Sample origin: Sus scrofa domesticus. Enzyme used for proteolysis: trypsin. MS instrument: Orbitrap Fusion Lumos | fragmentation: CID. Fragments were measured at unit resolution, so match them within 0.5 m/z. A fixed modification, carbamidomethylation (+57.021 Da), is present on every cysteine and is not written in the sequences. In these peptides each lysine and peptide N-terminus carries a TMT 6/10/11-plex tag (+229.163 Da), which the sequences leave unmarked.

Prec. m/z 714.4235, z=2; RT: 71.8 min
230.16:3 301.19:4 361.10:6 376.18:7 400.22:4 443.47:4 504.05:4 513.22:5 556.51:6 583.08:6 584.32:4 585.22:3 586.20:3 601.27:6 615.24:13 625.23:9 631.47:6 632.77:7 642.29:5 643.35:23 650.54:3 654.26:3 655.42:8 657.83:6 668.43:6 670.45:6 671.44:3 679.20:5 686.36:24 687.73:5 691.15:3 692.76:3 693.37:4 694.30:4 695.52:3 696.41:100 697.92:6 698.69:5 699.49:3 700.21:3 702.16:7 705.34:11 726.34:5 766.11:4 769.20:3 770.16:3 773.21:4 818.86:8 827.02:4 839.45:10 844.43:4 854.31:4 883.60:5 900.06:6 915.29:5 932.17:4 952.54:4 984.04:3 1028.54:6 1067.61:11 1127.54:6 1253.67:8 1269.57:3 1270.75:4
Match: AVLAAAILDADR, probability 0.99
Modifications: only the fixed ones
Molecular formula: C60[13C]4H111N16[15N]O19
Precursor mass error: -1.6 ppm
Intensity explained: 20%
Backbone bonds with an ion: 10 of 11
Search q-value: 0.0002
Precursor neutral mass: 1426.832 Da
Stretches of unproven order: A10-D11
Labelled peaks: b1 301.19 | y3 361.10 | b2 400.22 | b3 513.22 | b4 584.32 | b5 655.42 | precursor-H2O^2+ 705.34 | b6 726.34 | b7 839.45 | y8 844.43 | b8 952.54 | y10 1028.54 | b9 1067.61 | y11 1127.54 | b11 1253.67